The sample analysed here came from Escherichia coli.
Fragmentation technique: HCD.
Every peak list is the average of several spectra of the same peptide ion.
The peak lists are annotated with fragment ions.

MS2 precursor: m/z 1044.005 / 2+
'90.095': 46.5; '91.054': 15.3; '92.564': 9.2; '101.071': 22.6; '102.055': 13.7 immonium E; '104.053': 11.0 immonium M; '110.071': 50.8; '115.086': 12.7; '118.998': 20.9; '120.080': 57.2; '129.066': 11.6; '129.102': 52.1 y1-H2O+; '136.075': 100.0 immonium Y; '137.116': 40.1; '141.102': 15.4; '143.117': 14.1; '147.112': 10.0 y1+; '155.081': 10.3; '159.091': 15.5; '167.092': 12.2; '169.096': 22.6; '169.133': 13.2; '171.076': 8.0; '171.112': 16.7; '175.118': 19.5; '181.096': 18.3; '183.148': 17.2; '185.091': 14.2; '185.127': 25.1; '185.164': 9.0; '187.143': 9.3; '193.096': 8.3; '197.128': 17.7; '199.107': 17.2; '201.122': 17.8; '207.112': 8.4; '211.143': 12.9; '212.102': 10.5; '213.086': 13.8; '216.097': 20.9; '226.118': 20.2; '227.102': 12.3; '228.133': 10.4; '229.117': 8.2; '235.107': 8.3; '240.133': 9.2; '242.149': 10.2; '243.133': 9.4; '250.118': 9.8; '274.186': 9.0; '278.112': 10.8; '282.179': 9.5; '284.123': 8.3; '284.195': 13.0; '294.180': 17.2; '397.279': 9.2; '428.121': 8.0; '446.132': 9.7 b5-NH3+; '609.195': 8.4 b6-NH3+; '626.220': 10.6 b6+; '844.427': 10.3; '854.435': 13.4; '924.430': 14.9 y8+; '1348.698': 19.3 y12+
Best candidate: SGCTNYLPTLITTSDELMK
Conf.: weak, 60%
Runners-up: none of these - weak, 40%